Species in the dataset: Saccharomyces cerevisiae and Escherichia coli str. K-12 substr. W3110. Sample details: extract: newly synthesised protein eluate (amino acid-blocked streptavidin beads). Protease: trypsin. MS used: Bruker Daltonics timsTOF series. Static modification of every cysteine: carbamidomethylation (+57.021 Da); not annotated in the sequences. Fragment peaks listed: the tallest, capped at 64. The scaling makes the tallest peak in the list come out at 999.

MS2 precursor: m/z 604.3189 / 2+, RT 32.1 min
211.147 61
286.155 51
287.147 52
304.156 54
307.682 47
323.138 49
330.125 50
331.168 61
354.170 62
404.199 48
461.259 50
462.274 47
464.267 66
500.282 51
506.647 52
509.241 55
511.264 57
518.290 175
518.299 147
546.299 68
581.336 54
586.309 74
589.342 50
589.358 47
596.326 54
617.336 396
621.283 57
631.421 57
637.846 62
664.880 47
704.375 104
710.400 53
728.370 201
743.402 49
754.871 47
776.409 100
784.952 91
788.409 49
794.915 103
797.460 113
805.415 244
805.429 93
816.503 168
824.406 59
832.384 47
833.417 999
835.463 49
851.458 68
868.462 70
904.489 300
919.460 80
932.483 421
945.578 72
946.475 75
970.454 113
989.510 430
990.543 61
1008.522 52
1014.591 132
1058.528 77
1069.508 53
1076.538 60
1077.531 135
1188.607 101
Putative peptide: FRELASEVGSL 99%
Elemental formula: C53H86N14O18
Matched intensity: 41%
Backbone bonds with an ion: 7 of 10
Taxon: Escherichia coli
Neutral mass: 1206.623 Da
Stretches of unproven order: F1-L4
Marked peaks: 546.299 b4; 617.336 b5; 704.375 b6; 833.417 b7; 932.483 b8; 989.510 b9; 1076.538 b10; 287.147 b2-NH3; 1058.528 b10-H2O; 904.489 a8